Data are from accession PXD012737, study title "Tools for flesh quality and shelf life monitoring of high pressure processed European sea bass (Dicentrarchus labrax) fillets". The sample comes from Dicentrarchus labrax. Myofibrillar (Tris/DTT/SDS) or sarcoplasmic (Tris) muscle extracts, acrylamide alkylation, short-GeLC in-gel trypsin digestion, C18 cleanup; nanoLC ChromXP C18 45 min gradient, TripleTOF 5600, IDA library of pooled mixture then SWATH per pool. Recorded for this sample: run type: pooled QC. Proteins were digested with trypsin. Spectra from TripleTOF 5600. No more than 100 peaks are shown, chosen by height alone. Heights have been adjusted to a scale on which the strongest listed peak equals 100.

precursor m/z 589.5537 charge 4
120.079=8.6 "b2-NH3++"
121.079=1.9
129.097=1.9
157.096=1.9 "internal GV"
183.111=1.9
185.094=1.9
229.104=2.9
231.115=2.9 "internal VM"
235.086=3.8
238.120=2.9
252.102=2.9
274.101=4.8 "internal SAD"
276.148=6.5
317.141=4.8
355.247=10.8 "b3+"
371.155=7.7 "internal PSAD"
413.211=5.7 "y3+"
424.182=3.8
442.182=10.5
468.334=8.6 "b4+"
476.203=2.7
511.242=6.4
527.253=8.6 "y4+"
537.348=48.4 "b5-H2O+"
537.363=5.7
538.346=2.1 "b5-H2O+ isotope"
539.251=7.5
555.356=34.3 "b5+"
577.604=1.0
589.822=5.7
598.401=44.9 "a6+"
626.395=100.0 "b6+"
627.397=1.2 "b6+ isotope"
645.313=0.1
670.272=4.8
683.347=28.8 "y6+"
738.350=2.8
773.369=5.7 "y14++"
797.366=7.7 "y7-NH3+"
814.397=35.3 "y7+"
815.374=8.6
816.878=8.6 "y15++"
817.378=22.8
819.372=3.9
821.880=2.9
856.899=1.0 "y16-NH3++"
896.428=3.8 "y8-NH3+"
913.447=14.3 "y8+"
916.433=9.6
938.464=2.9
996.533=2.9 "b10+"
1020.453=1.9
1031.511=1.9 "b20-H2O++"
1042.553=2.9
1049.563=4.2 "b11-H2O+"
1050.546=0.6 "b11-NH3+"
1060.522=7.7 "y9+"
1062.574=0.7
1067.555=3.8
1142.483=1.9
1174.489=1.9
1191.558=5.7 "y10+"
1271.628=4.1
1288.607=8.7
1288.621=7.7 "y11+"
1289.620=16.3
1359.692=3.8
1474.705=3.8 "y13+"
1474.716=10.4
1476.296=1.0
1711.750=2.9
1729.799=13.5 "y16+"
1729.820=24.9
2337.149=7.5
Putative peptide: RVVISAPSADAPMFVMGVNHEK
Certainty: confident, 99%
Other contenders: -
Modified residues: none | Chemical formula: C103H167N29O30S2 | Calculated monoisotopic mass: 2354.1875 Da | Mass error: -0.8 ppm | Cleavages seen: 16 of 21 | Precursor neutral mass: 2354.186 Da | Residues whose order the peaks leave open: R1-V3, G17-V18, H20-K22